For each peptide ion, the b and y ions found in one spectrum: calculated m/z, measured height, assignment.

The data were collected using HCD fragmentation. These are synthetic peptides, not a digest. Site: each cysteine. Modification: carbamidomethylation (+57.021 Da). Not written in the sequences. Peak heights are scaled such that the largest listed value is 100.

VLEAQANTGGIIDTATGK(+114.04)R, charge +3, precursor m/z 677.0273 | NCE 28
[175.119 8] = y1
[213.160 48] = b2
[342.202 20] = b3
[374.209 9] = y6^2
[413.239 10] = b4
[431.723 6] = y7^2
[474.278 29] = y3
[488.265 10] = y8^2
[541.298 7] = b5
[575.326 59] = y4
[601.828 5] = y11^2
[612.335 7] = b6
[646.363 39] = y5
[652.352 6] = y12^2
[709.373 13] = y13^2
[726.378 2] = b7
[744.892 23] = y14^2
[747.411 41] = y6
[808.921 11] = y15^2
[827.426 7] = b8
[844.440 35] = y16^2
[862.438 100] = y7
[908.961 30] = y17^2
[941.469 30] = b10
[965.503 6] = y18^2
[975.522 59] = y8
[1054.553 19] = b11
[1088.606 5] = y9
[1145.627 7] = y10
[1167.637 3] = b12
[1202.649 17] = y11
[1303.696 8] = y12
[1417.739 3] = y13

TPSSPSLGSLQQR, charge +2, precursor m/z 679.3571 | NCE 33
[175.119 6] = y1
[199.108 32] = b2
[286.140 11] = b3
[303.178 4] = y2
[373.172 17] = b4
[431.236 5] = y3
[493.275 28] = y9^2
[536.791 7] = y10^2
[544.320 5] = y4
[557.257 1] = b6
[628.833 20] = y12^2
[631.352 9] = y5
[670.341 8] = b7
[688.374 46] = y6
[801.458 15] = y7
[888.490 21] = y8
[985.543 100] = y9
[1055.537 1] = b11
[1072.575 21] = y10
[1159.607 30] = y11
[1256.659 1] = y12

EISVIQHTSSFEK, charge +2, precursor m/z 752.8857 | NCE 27
[147.113 16] = y1
[243.134 18] = b2
[276.155 10] = y2
[330.166 16] = b3
[423.224 7] = y3
[429.234 20] = b4
[482.230 2] = y8^2
[510.256 8] = y4
[538.772 17] = y9^2
[542.318 9] = b5
[588.306 18] = y10^2
[597.288 13] = y5
[631.822 100] = y11^2
[670.377 4] = b6
[688.364 14] = y12^2
[698.336 25] = y6
[807.436 8] = b7
[835.394 53] = y7
[908.484 5] = b8
[963.453 55] = y8
[995.516 4] = b9
[1076.537 69] = y9
[1082.548 2] = b10
[1175.605 11] = y10
[1229.616 4] = b11
[1262.638 49] = y11
[1358.659 15] = b12

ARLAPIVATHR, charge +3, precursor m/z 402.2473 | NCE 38
[156.593 3] = y2^2
[175.119 32] = y1
[206.637 3] = b4^2
[207.116 3] = y3^2
[228.146 8] = b2
[242.635 2] = y4^2
[255.163 13] = b5^2
[312.178 10] = y2
[341.230 11] = b3
[412.267 100] = b4
[413.226 15] = y3
[484.263 43] = y4
[509.319 6] = b5
[583.331 23] = y5
[622.404 23] = b6
[696.415 2] = y6
[721.472 2] = b7

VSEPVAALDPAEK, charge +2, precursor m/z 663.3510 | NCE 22
[147.113 2] = y1
[187.108 6] = b2
[316.150 8] = b3
[413.203 3] = b4
[444.245 16] = y4
[457.253 1] = y9^2
[505.779 100] = y10^2
[512.271 6] = b5
[559.272 11] = y5
[570.301 16] = y11^2
[583.309 7] = b6
[613.817 3] = y12^2
[654.346 12] = b7
[672.356 16] = y6
[743.393 21] = y7
[767.430 3] = b8
[814.430 23] = y8
[882.457 4] = b9
[913.499 5] = y9
[1010.552 49] = y10
[1139.594 3] = y11
[1226.626 3] = y12

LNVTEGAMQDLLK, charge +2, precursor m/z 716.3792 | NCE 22
[147.113 13] = y1
[228.134 98] = b2
[260.197 11] = y2
[327.203 47] = b3
[373.281 4] = y3
[428.250 21] = b4
[488.308 11] = y4
[553.282 6] = y10^2
[557.293 19] = b5
[602.816 23] = y11^2
[614.314 4] = b6
[616.366 13] = y5
[659.837 11] = y12^2
[685.352 9] = b7
[747.407 28] = y6
[816.392 4] = b8
[818.444 15] = y7
[875.466 85] = y8
[944.451 4] = b9
[1004.508 55] = y9
[1059.478 2] = b10
[1105.556 100] = y10
[1172.562 4] = b11
[1204.624 38] = y11
[1285.646 6] = b12
[1318.667 2] = y12

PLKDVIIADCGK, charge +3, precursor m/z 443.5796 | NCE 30
[147.113 4] = y1
[204.134 10] = y2
[211.144 5] = b2
[227.637 1] = b4^2
[275.618 1] = y5^2
[277.171 3] = b5^2
[332.160 4] = y6^2
[333.713 5] = b6^2
[339.239 6] = b3
[364.165 38] = y3
[454.266 16] = b4
[479.192 31] = y4
[550.229 100] = y5
[553.334 26] = b5
[559.797 1] = y10^2
[663.313 71] = y6
[666.419 32] = b6
[776.397 4] = y7
[990.492 2] = y9

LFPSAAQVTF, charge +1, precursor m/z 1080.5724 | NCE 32
[166.086 10] = y1
[261.160 28] = b2
[267.134 25] = y2
[366.202 11] = y3
[494.261 14] = y4
[516.282 27] = b5
[587.319 53] = b6
[715.377 56] = b7
[814.446 41] = b8
[820.420 100] = y8
[915.493 9] = b9

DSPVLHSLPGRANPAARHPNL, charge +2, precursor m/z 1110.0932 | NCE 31
[870.469 9] = b17^2
[938.998 9] = b18^2
[1044.546 9] = b20^2
[1052.580 100] = y20^2